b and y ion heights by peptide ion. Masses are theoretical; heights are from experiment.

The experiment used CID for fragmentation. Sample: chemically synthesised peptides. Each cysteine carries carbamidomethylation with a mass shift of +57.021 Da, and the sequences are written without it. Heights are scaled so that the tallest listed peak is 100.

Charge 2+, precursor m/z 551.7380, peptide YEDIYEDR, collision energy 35
#1 '175.119': 1.6 <y1>
#2 '290.146': 5.3 <y2>
#3 '293.113': 34.9 <b2>
#4 '348.172': 0.1 <y5²⁺>
#5 '405.685': 0.6 <y6²⁺>
#6 '408.140': 23.3 <b3>
#7 '419.188': 14.5 <y3>
#8 '470.206': 0.4 <y7²⁺>
#9 '521.224': 23.5 <b4>
#10 '582.252': 68.3 <y4>
#11 '684.288': 6.2 <b5>
#12 '695.336': 15.7 <y5>
#13 '810.363': 100.0 <y6>
#14 '813.330': 4.0 <b6>
#15 '928.357': 2.8 <b7>
#16 '939.405': 4.6 <y7>

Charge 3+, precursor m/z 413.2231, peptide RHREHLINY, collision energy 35
#1 '182.081': 29.7 <y1>
#2 '225.638': 0.3 <b3²⁺>
#3 '290.159': 1.0 <b4²⁺>
#4 '294.167': 0.3 <b2>
#5 '296.124': 22.2 <y2>
#6 '358.689': 13.2 <b5²⁺>
#7 '394.701': 0.4 <y6²⁺>
#8 '415.231': 4.0 <b6²⁺>
#9 '450.268': 0.8 <b3>
#10 '471.773': 100.0 <b7²⁺>
#11 '472.751': 42.8 <y7²⁺>
#12 '522.292': 0.9 <y4>
#13 '541.281': 0.2 <y8²⁺>
#14 '579.311': 0.5 <b4>
#15 '659.351': 0.4 <y5>
#16 '716.370': 0.1 <b5>
#17 '788.394': 0.1 <y6>
#18 '829.454': 0.1 <b6>

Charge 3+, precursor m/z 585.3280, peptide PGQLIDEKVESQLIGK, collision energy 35
#1 '204.134': 7.3 <y2>
#2 '283.140': 20.5 <b3>
#3 '317.218': 4.9 <y3>
#4 '323.200': 2.7 <y6²⁺>
#5 '396.224': 16.0 <b4>
#6 '430.302': 4.7 <y4>
#7 '437.256': 3.9 <y8²⁺>
#8 '441.240': 1.0 <b8²⁺>
#9 '490.774': 10.8 <b9²⁺>
#10 '501.303': 13.7 <y9²⁺>
#11 '509.308': 17.2 <b5>
#12 '555.295': 10.0 <b10²⁺>
#13 '558.361': 5.1 <y5>
#14 '565.824': 100.0 <y10²⁺>
#15 '623.338': 23.7 <y11²⁺>
#16 '624.335': 48.3 <b6>
#17 '645.393': 21.5 <y6>
#18 '662.841': 3.7 <b12²⁺>
#19 '679.880': 38.8 <y12²⁺>
#20 '719.383': 8.7 <b13²⁺>
#21 '736.422': 45.2 <y13²⁺>
#22 '753.378': 9.9 <b7>
#23 '774.436': 34.0 <y7>
#24 '800.451': 24.1 <y14²⁺>
#25 '804.436': 3.1 <b15²⁺>
#26 '828.962': 61.1 <y15²⁺>
#27 '873.504': 22.7 <y8>
#28 '881.473': 8.6 <b8>
#29 '980.541': 1.9 <b9>
#30 '1001.599': 1.6 <y9>
#31 '1109.584': 0.9 <b10>
#32 '1130.642': 1.2 <y10>
#33 '1196.616': 0.6 <b11>
#34 '1245.668': 0.7 <y11>
#35 '1324.674': 0.2 <b12>
#36 '1358.753': 0.2 <y12>

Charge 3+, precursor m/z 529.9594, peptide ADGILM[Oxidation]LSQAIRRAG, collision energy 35
#1 '187.071': 2.3 <b2>
#2 '230.143': 0.6 <y4²⁺>
#3 '244.093': 3.4 <b3>
#4 '303.178': 0.5 <y3>
#5 '322.204': 1.5 <y6²⁺>
#6 '357.177': 4.9 <b4>
#7 '386.233': 2.9 <y7²⁺>
#8 '429.749': 8.6 <y8²⁺>
#9 '459.279': 1.8 <y4>
#10 '470.261': 4.8 <b5>
#11 '486.291': 13.5 <y9²⁺>
#12 '559.809': 32.9 <y10²⁺>
#13 '572.363': 0.9 <y5>
#14 '616.351': 100.0 <y11²⁺>
#15 '617.296': 96.7 <b6>
#16 '643.350': 1.2 <b12²⁺>
#17 '643.400': 1.2 <y6>
#18 '672.893': 4.5 <y12²⁺>
#19 '701.403': 52.9 <y13²⁺>
#20 '721.401': 0.5 <b13²⁺>
#21 '730.380': 1.9 <b7>
#22 '756.919': 0.8 <b14²⁺>
#23 '758.917': 7.9 <y14²⁺>
#24 '771.458': 0.4 <y7>
#25 '817.412': 0.7 <b8>
#26 '858.490': 0.3 <y8>
#27 '945.471': 1.4 <b9>
#28 '971.574': 0.1 <y9>
#29 '1016.508': 0.2 <b10>
#30 '1231.694': 0.1 <y11>

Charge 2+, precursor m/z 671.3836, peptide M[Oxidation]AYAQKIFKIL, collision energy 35
#1 '219.080': 4.8 <b2>
#2 '245.186': 4.1 <y2>
#3 '317.220': 0.1 <y5²⁺>
#4 '355.171': 0.7 <b6²⁺>
#5 '373.281': 4.5 <y3>
#6 '381.268': 0.3 <y6²⁺>
#7 '382.143': 12.2 <b3>
#8 '445.297': 0.2 <y7²⁺>
#9 '453.180': 3.3 <b4>
#10 '480.816': 0.7 <y8²⁺>
#11 '485.247': 0.9 <b8²⁺>
#12 '520.349': 5.4 <y4>
#13 '549.294': 14.6 <b9²⁺>
#14 '562.347': 5.5 <y9²⁺>
#15 '581.239': 4.1 <b5>
#16 '597.866': 1.5 <y10²⁺>
#17 '605.836': 100.0 <b10²⁺>
#18 '633.433': 2.9 <y5>
#19 '709.334': 2.1 <b6>
#20 '761.528': 3.9 <y6>
#21 '822.418': 12.0 <b7>
#22 '889.587': 2.5 <y7>
#23 '960.624': 6.0 <y8>
#24 '969.486': 19.4 <b8>
#25 '1097.581': 7.5 <b9>
#26 '1123.687': 3.2 <y9>
#27 '1194.724': 0.3 <y10>
#28 '1210.665': 0.2 <b10>

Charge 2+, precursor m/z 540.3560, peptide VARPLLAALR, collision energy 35
#1 '171.113': 1.3 <b2>
#2 '175.119': 10.3 <y1>
#3 '269.179': 0.1 <b5²⁺>
#4 '272.184': 0.3 <y5²⁺>
#5 '288.203': 1.2 <y2>
#6 '325.721': 0.4 <b6²⁺>
#7 '327.214': 24.6 <b3>
#8 '359.240': 2.0 <y3>
#9 '361.240': 3.3 <b7²⁺>
#10 '377.253': 3.5 <y7²⁺>
#11 '396.758': 3.4 <b8²⁺>
#12 '424.267': 0.5 <b4>
#13 '430.277': 6.2 <y4>
#14 '453.300': 0.9 <b9²⁺>
#15 '455.303': 19.5 <y8²⁺>
#16 '490.822': 3.2 <y9²⁺>
#17 '543.361': 3.6 <y5>
#18 '650.435': 6.1 <b6>
#19 '656.445': 3.7 <y6>
#20 '721.472': 10.8 <b7>
#21 '753.498': 100.0 <y7>
#22 '792.509': 25.0 <b8>
#23 '905.593': 25.1 <b9>
#24 '909.599': 1.3 <y8>
#25 '980.636': 0.1 <y9>